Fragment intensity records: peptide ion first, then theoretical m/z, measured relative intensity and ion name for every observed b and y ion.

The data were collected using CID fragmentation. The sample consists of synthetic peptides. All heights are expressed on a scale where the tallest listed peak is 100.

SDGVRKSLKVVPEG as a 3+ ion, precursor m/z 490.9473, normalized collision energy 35
203.066 9 [b2]
302.135 25 [y3]
365.696 5 [b7^2+]
478.792 14 [y9^2+]
535.819 5 [b10^2+]
556.843 5 [y10^2+]
585.354 70 [b11^2+]
606.377 2 [y11^2+]
628.366 9 [y6]
633.880 25 [b12^2+]
634.888 48 [y12^2+]
643.352 5 [b6]
692.401 7 [y13^2+]
698.401 100 [b13^2+]

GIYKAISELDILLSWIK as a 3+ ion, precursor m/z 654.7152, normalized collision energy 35
260.197 5 [y2]
334.176 1 [b3]
367.216 1 [b7^2+]
380.242 2 [y6^2+]
436.784 4 [y7^2+]
446.276 40 [y3]
462.271 3 [b4]
488.279 4 [b9^2+]
494.297 3 [y8^2+]
533.308 66 [y4]
545.793 24 [b10^2+]
550.839 4 [y9^2+]
602.335 46 [b11^2+]
615.361 3 [y10^2+]
646.392 100 [y5]
658.877 13 [y11^2+]
715.419 51 [y12^2+]
733.424 2 [b7]
750.937 7 [y13^2+]
759.476 85 [y6]
814.985 3 [y14^2+]
851.974 17 [b15^2+]
862.467 11 [b8]
872.560 10 [y7]
896.516 7 [y15^2+]
908.516 62 [b16^2+]
975.551 4 [b9]
987.587 9 [y8]
1090.578 33 [b10]
1100.671 1 [y9]
1203.662 11 [b11]
1316.746 4 [y11]

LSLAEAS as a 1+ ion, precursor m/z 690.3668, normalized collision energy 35
201.123 2 [b2]
306.130 3 [y3]
314.207 8 [b3]
377.167 4 [y4]
385.245 15 [b4]
490.251 10 [y5]
514.287 45 [b5]
577.283 2 [y6]
585.324 100 [b6]

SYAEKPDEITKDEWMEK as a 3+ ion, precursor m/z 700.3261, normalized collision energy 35
251.103 9 [b2]
276.155 3 [y2]
297.141 1 [y4^2+]
322.140 5 [b3]
338.669 1 [b6^2+]
396.182 4 [b7^2+]
407.196 3 [y3]
451.182 9 [b4]
483.223 8 [y7^2+]
517.245 2 [b9^2+]
533.747 12 [y8^2+]
567.769 4 [b10^2+]
579.277 6 [b5]
590.289 24 [y9^2+]
593.275 14 [y4]
631.817 2 [b11^2+]
654.811 33 [y10^2+]
676.330 3 [b6]
689.330 12 [b12^2+]
712.324 3 [y11^2+]
722.318 11 [y5]
753.852 4 [b13^2+]
760.851 47 [y12^2+]
791.357 19 [b7]
824.898 36 [y13^2+]
837.345 28 [y6]
846.891 2 [b14^2+]
889.419 30 [y14^2+]
912.411 9 [b15^2+]
920.400 13 [b8]
924.938 100 [y15^2+]
965.440 10 [y7]
976.933 14 [b16^2+]
1006.469 2 [y16^2+]
1033.484 8 [b9]
1066.487 12 [y8]
1134.531 11 [b10]
1179.571 1 [y9]
1520.694 2 [y12]

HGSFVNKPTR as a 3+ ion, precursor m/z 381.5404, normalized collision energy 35
175.119 9 [y1]
187.113 6 [y3^2+]
195.088 4 [b2]
215.098 4 [b4^2+]
251.161 2 [y4^2+]
276.167 4 [y2]
282.120 4 [b3]
308.182 9 [y5^2+]
321.653 1 [b6^2+]
357.716 2 [y6^2+]
373.219 100 [y3]
429.188 19 [b4]
431.251 1 [y7^2+]
474.767 3 [y8^2+]
484.751 6 [b9^2+]
501.314 9 [y4]
503.277 24 [y9^2+]
528.257 35 [b5]
615.357 11 [y5]
642.299 16 [b6]
770.394 2 [b7]

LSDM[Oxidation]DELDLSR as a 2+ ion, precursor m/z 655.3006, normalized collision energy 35
201.123 4 [b2]
262.151 39 [y2]
316.150 13 [b3]
375.235 58 [y3]
463.186 11 [b4]
490.262 100 [y4]
497.729 18 [y8^2+]
555.243 92 [y9^2+]
578.213 24 [b5]
598.759 42 [y10^2+]
603.346 82 [y5]
707.255 18 [b6]
732.389 54 [y6]
820.339 20 [b7]
847.416 85 [y7]
935.366 32 [b8]
994.451 30 [y8]
1048.450 20 [b9]
1109.478 49 [y9]
1135.482 7 [b10]
1196.510 23 [y10]

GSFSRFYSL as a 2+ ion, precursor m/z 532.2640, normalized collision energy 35
219.134 49 [y2]
292.129 2 [b3]
379.161 3 [b4]
382.197 12 [y3]
423.201 5 [b7^2+]
460.237 43 [y7^2+]
466.717 54 [b8^2+]
503.753 5 [y8^2+]
682.331 22 [b6]
685.367 8 [y5]
772.399 16 [y6]
845.394 100 [b7]
919.467 6 [y7]
932.426 32 [b8]

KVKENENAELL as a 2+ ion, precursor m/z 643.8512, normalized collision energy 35
228.171 2 [b2]
245.186 11 [y2]
300.179 1 [b5^2+]
356.266 4 [b3]
374.229 2 [y3]
457.241 3 [b8^2+]
485.308 4 [b4]
521.762 19 [b9^2+]
530.269 3 [y9^2+]
559.309 2 [y5]
578.304 100 [b10^2+]
579.804 4 [y10^2+]
599.351 4 [b5]
728.394 7 [b6]
802.394 3 [y7]
842.437 6 [b7]
913.474 11 [b8]
931.437 1 [y8]
1042.516 29 [b9]
1059.532 3 [y9]
1158.600 5 [y10]

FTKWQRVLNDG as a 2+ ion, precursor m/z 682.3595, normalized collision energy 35
249.123 2 [b2]
305.109 5 [y3]
377.218 7 [b3]
401.214 2 [y7^2+]
418.193 5 [y4]
473.767 2 [b7^2+]
494.254 2 [y8^2+]
517.262 5 [y5]
530.309 11 [b8^2+]
558.301 69 [y9^2+]
563.298 19 [b4]
587.330 31 [b9^2+]
608.825 11 [y10^2+]
644.844 100 [b10^2+]
673.363 43 [y6]
691.356 2 [b5]
801.421 31 [y7]
847.457 9 [b6]
946.526 17 [b7]
987.501 66 [y8]
1059.610 26 [b8]
1115.596 7 [y9]

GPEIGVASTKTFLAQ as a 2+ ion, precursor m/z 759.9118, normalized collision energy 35
218.114 6 [y2]
284.124 11 [b3]
331.198 6 [y3]
397.208 9 [b4]
454.230 8 [b5]
478.266 6 [y4]
553.298 36 [b6]
561.811 4 [y11^2+]
579.314 10 [y5]
594.817 2 [b12^2+]
618.353 4 [y12^2+]
624.335 40 [b7]
651.359 7 [b13^2+]
686.877 19 [b14^2+]
707.409 31 [y6]
711.367 14 [b8]
731.401 4 [y14^2+]
808.456 31 [y7]
812.415 9 [b9]
895.488 74 [y8]
940.510 13 [b10]
966.525 100 [y9]
1041.557 12 [b11]
1065.594 20 [y10]
1122.615 53 [y11]
1188.626 26 [b12]
1235.699 10 [y12]
1301.710 71 [b13]
1372.747 61 [b14]

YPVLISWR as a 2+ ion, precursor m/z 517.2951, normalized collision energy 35
175.119 3 [y1]
261.123 17 [b2]
360.192 14 [b3]
361.198 17 [y2]
387.237 5 [y6^2+]
435.763 100 [y7^2+]
448.230 44 [y3]
473.276 17 [b4]
561.314 53 [y4]
586.360 15 [b5]
673.392 5 [b6]
674.398 65 [y5]
773.467 63 [y6]
859.471 3 [b7]
870.520 13 [y7]

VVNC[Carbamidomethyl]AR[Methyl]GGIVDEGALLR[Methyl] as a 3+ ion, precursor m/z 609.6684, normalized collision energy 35
189.135 2 [y1]
199.144 4 [b2]
302.219 8 [y2]
313.187 1 [b3]
394.219 3 [y7^2+]
414.711 1 [b8^2+]
415.303 14 [y3]
443.753 9 [y8^2+]
471.253 39 [b9^2+]
473.218 2 [b4]
486.340 9 [y4]
520.787 19 [b10^2+]
528.806 2 [y10^2+]
543.361 46 [y5]
544.255 17 [b5]
557.317 1 [y11^2+]
578.301 12 [b11^2+]
642.822 16 [b12^2+]
671.333 7 [b13^2+]
672.404 18 [y6]
677.894 5 [y13^2+]
706.851 6 [b14^2+]
714.372 3 [b6]
757.909 11 [y14^2+]
763.393 10 [b15^2+]
771.393 1 [b7]
787.431 39 [y7]
814.930 100 [y15^2+]
819.935 7 [b16^2+]
828.414 3 [b8]
864.465 5 [y16^2+]
886.499 18 [y8]
941.499 16 [b9]
1040.567 4 [b10]